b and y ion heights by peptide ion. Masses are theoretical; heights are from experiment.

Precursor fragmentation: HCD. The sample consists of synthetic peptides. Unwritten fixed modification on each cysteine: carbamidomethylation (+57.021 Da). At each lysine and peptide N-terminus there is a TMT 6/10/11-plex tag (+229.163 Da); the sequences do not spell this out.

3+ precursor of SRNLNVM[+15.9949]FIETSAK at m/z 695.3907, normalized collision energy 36
764.435 / 999 y5,
635.393 / 927 y4,
534.345 / 652 y3,
530.792 / 608 b7(2+),
376.276 / 550 y1,
447.313 / 420 y2,
457.274 / 304 b6(2+),
604.326 / 304 b8(2+),
877.519 / 304 y6,
407.740 / 261 b5(2+),
1024.588 / 217 y7,
725.390 / 159 b10(2+),
660.868 / 145 b9(2+),
814.473 / 145 b5,
913.542 / 130 b6,
1060.577 / 72 b7,
294.177 / 58 b3(2+),
1207.646 / 58 b8,
237.155 / 43 b2(2+),
317.202 / 43 b1,
700.430 / 43 b4,
819.430 / 43 b12(2+),
318.200 / 29 y4(2+),
350.719 / 29 b4(2+),
587.346 / 29 b3,
775.914 / 29 b11(2+),
854.948 / 14 b13(2+)

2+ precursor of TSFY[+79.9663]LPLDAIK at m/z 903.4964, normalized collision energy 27
560.397 / 999 y3,
376.276 / 639 y1,
885.561 / 529 y6,
921.432 / 500 b5,
1246.596 / 500 b8,
331.218 / 310 b1,
418.250 / 200 b2,
1430.717 / 190 b10,
675.424 / 160 y4,
808.348 / 140 b4,
1475.775 / 140 y10,
489.360 / 130 y2,
998.645 / 100 y7,
565.318 / 90 b3,
1131.569 / 90 b7,
1388.743 / 90 y9,
1317.633 / 80 b9,
1241.674 / 60 y8

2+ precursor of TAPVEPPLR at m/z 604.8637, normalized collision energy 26
482.309 / 999 y4,
727.419 / 999 b5,
402.255 / 230 b2,
807.472 / 210 y7,
175.119 / 180 y1,
331.218 / 110 b1,
878.509 / 110 y8,
598.376 / 70 b4,
1034.608 / 70 b8,
611.351 / 20 y5,
824.472 / 20 b6

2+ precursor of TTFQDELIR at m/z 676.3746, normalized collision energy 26
530.330 / 999 y4,
822.419 / 969 b5,
175.119 / 480 y1,
951.462 / 430 b6,
1064.546 / 340 b7,
1177.630 / 270 b8,
401.287 / 250 y3,
331.218 / 180 b1,
1021.531 / 180 y8,
707.393 / 100 b4,
432.266 / 90 b2,
579.334 / 80 b3,
920.484 / 80 y7,
645.357 / 70 y5,
773.415 / 40 y6,
288.203 / 30 y2

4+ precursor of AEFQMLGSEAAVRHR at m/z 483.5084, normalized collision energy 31
491.762 / 999 y9(2+),
548.305 / 500 y10(2+),
613.825 / 340 y11(2+),
705.377 / 280 b4,
430.250 / 240 b2,
577.318 / 200 b3,
175.119 / 120 y1,
836.417 / 110 b5,
463.252 / 90 y8(2+),
355.214 / 50 y6(2+),
312.178 / 30 y2,
301.207 / 20 b1,
419.736 / 20 y7(2+),
365.872 / 10 y10(3+),
468.279 / 10 y3

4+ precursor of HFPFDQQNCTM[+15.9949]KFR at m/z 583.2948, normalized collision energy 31
514.298 / 999 b2,
367.229 / 549 b1,
786.877 / 470 y10(2+),
437.226 / 350 b5(2+),
601.305 / 320 y7(2+),
665.334 / 270 y8(2+),
729.363 / 260 y9(2+),
606.294 / 210 y12(3+),
860.411 / 190 y11(2+),
306.179 / 160 b3(2+),
257.652 / 140 b2(2+),
873.446 / 140 b5,
379.713 / 110 b4(2+),
501.256 / 100 b6(2+),
544.283 / 100 y6(2+),
908.937 / 100 y12(2+),
758.419 / 60 b4,
175.119 / 50 y1,
1001.504 / 50 b6,
565.285 / 40 b7(2+),
464.268 / 30 y5(2+),
655.317 / 30 y13(3+),
322.187 / 20 y2,
340.226 / 20 y3(2+),
413.744 / 20 y4(2+),
670.331 / 20 b12(3+),
184.118 / 10 b1(2+),
622.307 / 10 b8(2+)

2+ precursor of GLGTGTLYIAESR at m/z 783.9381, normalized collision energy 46
716.414 / 999 b6,
262.151 / 889 y2,
287.192 / 769 b1,
175.119 / 699 y1,
829.498 / 509 b7,
615.366 / 420 b5,
400.276 / 290 b2,
457.297 / 270 b3,
558.345 / 220 b4,
992.561 / 170 b8,
462.231 / 140 y4,
575.315 / 120 y5,
391.194 / 90 y3,
738.378 / 70 y6,
851.462 / 60 y7,
1009.531 / 60 y9,
1167.600 / 40 y11,
952.510 / 20 y8,
1280.684 / 20 y12

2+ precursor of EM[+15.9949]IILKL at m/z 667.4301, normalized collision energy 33
601.883 / 999 b6(2+),
359.213 / 789 b1,
715.528 / 500 y4,
489.360 / 490 y2,
602.444 / 430 y3,
619.332 / 330 b3,
732.416 / 320 b4,
506.248 / 250 b2,
828.612 / 210 y5,
975.647 / 180 y6,
845.500 / 140 b5

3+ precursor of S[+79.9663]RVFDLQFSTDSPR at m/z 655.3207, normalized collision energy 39
359.204 / 999 y3,
175.119 / 789 y1,
809.379 / 400 y7,
662.310 / 390 y6,
457.720 / 230 b5(2+),
272.172 / 220 y2,
1050.521 / 180 y9,
575.278 / 170 y5,
578.292 / 130 b7(2+),
277.138 / 110 b2(2+),
474.231 / 110 y4,
937.437 / 90 y8

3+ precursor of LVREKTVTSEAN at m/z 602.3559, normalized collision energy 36
801.485 / 999 b10(2+),
133.061 / 627 y1,
837.004 / 255 b11(2+),
204.098 / 216 y2,
736.964 / 216 b9(2+),
642.924 / 137 b7(2+),
693.448 / 137 b8(2+),
343.254 / 118 b1,
442.323 / 78 b2,
542.866 / 78 b5(2+),
593.390 / 59 b6(2+),
299.716 / 39 b3(2+),
364.237 / 39 b4(2+),
731.907 / 39 y11(2+)

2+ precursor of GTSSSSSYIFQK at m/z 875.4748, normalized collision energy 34
651.403 / 999 y3,
376.276 / 929 y1,
504.334 / 659 y2,
986.463 / 639 b8,
1099.547 / 529 b9,
764.487 / 390 y4,
823.399 / 360 b7,
388.239 / 330 b2,
562.303 / 250 b4,
649.335 / 250 b5,
736.367 / 230 b6,
1246.615 / 230 b10,
287.192 / 220 b1,
475.271 / 220 b3,
1014.582 / 170 y6,
927.550 / 140 y5,
1374.674 / 140 b11,
1188.646 / 130 y8,
1275.678 / 90 y9,
1362.710 / 70 y10

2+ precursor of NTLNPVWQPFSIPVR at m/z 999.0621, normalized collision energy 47
344.213 / 999 b1,
445.261 / 939 b2,
672.388 / 869 b4,
175.119 / 559 y1,
371.240 / 420 y3,
558.345 / 330 b3,
868.509 / 160 b6,
815.477 / 150 y7,
769.441 / 110 b5,
484.324 / 100 y4,
1325.736 / 60 y11,
571.356 / 50 y5,
1129.615 / 40 y9,
274.187 / 30 y2,
943.536 / 30 y8,
1228.684 / 30 y10,
718.425 / 20 y6